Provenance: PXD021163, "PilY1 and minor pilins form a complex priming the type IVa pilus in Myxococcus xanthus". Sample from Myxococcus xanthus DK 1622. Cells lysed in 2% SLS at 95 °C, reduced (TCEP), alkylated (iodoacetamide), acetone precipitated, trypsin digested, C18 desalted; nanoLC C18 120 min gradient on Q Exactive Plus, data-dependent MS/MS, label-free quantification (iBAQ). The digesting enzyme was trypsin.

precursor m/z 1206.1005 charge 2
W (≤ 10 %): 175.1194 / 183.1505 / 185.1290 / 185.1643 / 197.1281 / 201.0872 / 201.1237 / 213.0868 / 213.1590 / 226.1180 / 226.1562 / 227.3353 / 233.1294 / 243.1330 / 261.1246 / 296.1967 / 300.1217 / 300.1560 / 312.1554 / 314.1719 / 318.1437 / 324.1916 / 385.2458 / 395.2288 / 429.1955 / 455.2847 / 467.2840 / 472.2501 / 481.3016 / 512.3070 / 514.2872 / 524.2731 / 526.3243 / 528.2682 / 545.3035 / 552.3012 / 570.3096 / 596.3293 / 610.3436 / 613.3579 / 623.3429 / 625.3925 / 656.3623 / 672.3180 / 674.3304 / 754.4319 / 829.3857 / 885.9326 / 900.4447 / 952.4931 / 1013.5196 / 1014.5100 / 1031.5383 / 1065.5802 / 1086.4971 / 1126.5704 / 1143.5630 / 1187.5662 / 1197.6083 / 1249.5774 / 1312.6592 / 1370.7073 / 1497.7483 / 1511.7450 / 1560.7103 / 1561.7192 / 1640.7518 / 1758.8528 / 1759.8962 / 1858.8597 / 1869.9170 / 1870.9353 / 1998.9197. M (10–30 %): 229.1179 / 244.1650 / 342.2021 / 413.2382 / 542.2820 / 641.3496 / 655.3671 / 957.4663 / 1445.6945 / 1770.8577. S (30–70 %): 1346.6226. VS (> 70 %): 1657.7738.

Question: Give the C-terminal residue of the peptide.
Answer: It is arginine (R).

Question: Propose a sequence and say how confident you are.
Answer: EVLAEVLPDVPYEGPEEEQLR (almost certain, 99%)

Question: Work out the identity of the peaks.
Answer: [(175.1194, "y1"), (185.1290, "internal-LA"), (185.1643, "internal-VL-CO"), (197.1281, "internal-VP"), (201.0872, "internal-AE"), (201.1237, "a2"), (213.0868, "internal-PD"), (213.1590, "internal-VL"), (229.1179, "b2"), (233.1294, "internal-PY-CO"), (261.1246, "internal-PY"), (300.1560, "internal-AEV"), (312.1554, "internal-PDV"), (314.1719, "internal-LAE"), (324.1916, "b3-H2O"), (342.2021, "b3"), (385.2458, "a4"), (395.2288, "b4-H2O"), (413.2382, "b4"), (514.2872, "a5"), (524.2731, "b5-H2O"), (528.2682, "y4-NH3"), (542.2820, "b5"), (545.3035, "y4"), (613.3579, "a6"), (623.3429, "b6-H2O"), (641.3496, "b6"), (754.4319, "b7"), (829.3857, "y14²⁺"), (885.9326, "y15²⁺"), (900.4447, "y7"), (957.4663, "y8"), (1065.5802, "b10"), (1086.4971, "y9"), (1197.6083, "precursor-NH3²⁺"), (1249.5774, "y10"), (1346.6226, "y11"), (1445.6945, "y12"), (1511.7450, "b14"), (1560.7103, "y13"), (1561.7192, "y13 13C"), (1640.7518, "y14-NH3"), (1657.7738, "y14"), (1770.8577, "y15"), (1869.9170, "y16")]

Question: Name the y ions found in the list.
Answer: y1, y4, y7, y8, y9, y10, y11, y12, y13, y14, y15 and y16.

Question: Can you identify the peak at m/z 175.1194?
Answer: The identity of the m/z 175.1194 peak is y1: the last residue (R), charge 1+.

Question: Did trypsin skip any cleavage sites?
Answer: None.